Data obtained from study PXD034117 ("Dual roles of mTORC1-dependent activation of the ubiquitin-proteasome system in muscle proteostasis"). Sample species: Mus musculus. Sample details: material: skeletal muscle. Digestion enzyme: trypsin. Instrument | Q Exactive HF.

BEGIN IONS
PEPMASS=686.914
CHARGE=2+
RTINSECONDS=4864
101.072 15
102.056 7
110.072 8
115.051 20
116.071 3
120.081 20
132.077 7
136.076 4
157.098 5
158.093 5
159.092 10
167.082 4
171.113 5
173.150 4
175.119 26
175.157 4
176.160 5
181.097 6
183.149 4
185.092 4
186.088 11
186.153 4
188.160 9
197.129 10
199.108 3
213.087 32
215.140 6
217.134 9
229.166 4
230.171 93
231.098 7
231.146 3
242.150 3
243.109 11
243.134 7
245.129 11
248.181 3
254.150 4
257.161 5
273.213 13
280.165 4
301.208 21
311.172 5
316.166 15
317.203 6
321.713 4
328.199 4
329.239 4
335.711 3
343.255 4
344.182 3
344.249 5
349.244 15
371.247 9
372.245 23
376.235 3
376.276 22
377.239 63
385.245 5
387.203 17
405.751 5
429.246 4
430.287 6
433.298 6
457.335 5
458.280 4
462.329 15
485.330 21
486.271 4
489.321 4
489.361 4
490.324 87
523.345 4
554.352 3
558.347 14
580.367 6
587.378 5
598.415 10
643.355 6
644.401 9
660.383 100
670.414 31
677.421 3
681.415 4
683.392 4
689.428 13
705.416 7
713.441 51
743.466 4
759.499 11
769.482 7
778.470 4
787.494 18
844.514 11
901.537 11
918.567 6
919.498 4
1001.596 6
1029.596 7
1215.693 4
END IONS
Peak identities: 660.383 (y6), 230.171 (whole tag), 713.441 (b5), 175.119 (y1), 372.245 (b2), 301.208 (b1), 485.330 (b3), 120.081 (imm F), 387.203 (PFAA internal), 316.166 (PFA internal), 273.213 (a1), 598.415 (b4), 643.355 (y6-17), 257.161 (y2-17), 158.093 (y1-17), 344.249 (a2), 457.335 (a3), 486.271 (PFAAV internal), 328.199 (y3-17), 242.150 (AAV internal)
Ranked matches:
  (tmt)-AALLDPFAAVR: 99%
Matched intensity: 38%
Bonds covered: 6 of 10
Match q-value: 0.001
Protein match: Dynein axonemal assembly factor 5 (Dnaaf5, B9EJR8)
Species: Mus musculus
Measured neutral mass: 1371.813 Da
Stretches of unproven order: P6-V10